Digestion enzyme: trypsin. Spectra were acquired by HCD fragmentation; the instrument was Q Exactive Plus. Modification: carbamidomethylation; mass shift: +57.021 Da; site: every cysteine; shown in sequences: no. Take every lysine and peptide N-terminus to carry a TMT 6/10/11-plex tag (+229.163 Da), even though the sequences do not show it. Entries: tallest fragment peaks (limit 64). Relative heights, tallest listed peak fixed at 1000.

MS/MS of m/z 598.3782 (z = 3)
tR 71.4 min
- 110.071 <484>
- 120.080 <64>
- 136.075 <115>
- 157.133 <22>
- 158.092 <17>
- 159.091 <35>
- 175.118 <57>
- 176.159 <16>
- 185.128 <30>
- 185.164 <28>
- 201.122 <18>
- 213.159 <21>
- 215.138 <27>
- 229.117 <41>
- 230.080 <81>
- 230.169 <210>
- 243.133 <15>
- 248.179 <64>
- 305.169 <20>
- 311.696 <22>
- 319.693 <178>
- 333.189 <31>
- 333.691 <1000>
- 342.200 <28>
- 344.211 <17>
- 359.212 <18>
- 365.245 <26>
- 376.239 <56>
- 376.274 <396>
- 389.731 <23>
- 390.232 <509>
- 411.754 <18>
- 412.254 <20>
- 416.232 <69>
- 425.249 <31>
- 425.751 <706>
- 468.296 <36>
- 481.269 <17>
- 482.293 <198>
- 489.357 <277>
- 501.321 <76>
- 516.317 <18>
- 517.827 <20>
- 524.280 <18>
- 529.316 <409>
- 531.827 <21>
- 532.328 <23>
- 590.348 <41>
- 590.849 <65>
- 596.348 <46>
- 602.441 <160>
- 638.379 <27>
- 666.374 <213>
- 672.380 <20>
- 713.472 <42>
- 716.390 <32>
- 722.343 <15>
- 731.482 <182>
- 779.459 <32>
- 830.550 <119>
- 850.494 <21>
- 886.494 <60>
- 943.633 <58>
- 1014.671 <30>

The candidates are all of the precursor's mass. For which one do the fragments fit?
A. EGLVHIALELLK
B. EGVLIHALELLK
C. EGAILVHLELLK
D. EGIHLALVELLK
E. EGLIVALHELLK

EGIHLALVELLK (D).

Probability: 0.99
Peaks accounted for: 110.071 H immonium | 157.133 internal-LA-CO | 185.128 internal-LA | 185.164 internal-LV-CO | 201.122 internal-VE-CO | 213.159 internal-LV | 215.138 internal-EL-CO | 229.117 internal-VE | 230.169 tag ion | 243.133 internal-EL | 333.691 b4++ | 342.200 internal-LVE | 359.212 b1+ | 376.274 y1+ | 390.232 b5++ | 416.232 b2+ | 425.751 b6++ | 482.293 b7++ | 489.357 y2+ | 501.321 a3+ | 529.316 b3+ | 531.827 b8++ | 532.328 b8++ isotope | 596.348 b9++ | 602.441 y3+ | 638.379 a4+ | 666.374 b4+ | 713.472 y4-H2O+ | 731.482 y4+ | 779.459 b5+ | 830.550 y5+ | 850.494 b6+ | 943.633 y6+ | 1014.671 y7+